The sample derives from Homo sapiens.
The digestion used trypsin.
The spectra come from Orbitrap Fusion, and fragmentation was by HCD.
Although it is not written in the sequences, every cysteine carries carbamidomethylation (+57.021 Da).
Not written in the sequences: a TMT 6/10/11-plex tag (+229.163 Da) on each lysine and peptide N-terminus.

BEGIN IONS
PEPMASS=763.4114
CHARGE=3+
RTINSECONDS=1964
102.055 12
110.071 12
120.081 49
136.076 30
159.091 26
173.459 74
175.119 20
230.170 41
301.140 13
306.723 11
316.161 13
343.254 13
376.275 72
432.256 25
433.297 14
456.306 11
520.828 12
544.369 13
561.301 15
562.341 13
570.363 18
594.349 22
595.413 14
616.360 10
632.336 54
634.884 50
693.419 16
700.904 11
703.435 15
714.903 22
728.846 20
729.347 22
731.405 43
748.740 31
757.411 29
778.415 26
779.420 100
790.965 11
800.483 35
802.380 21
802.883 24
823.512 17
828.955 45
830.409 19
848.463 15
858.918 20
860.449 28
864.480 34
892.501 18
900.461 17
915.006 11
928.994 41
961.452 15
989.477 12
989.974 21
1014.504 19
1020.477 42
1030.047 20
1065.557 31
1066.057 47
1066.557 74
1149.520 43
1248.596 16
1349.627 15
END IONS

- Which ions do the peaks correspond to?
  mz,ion
175.119,y1 +R
432.256,y4 +VTG
561.301,y5 +E
632.336,y6 +A
731.405,y7 +V
860.449,y8 +E
1020.477,y9 +C
1149.520,y10 +E
1248.596,y11 +V
1349.627,y12 +T
343.254,b1 +L
306.723,b3++ +IR
520.828,b7++
570.363,b8++ +V
634.884,b9++ +E
714.903,b10++ +C
779.420,b11++ +E
828.955,b12++ +V
864.480,b13++ +A
928.994,b14++ +E
316.161,y3-NH3
595.413,b3-NH3
823.512,b5-NH3
757.411,prec-H2O+++
102.055,E immonium
230.170,cleaved tag

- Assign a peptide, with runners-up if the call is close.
  LIRPMVTVECEVAEVTGR
Match confidence: probable

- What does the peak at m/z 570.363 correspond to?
  Identity of m/z 570.363: b8++ - the first 8 residues (LIRPMVTV), charge 2+.

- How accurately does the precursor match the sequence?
  By calculation the m/z is 763.4150, which means an error of -4.7 ppm.

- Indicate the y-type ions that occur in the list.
  y1, y4, y5, y6, y7, y8, y9, y10, y11 and y12.

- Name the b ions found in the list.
  b1, b3, b7, b8, b9, b10, b11, b12, b13 and b14.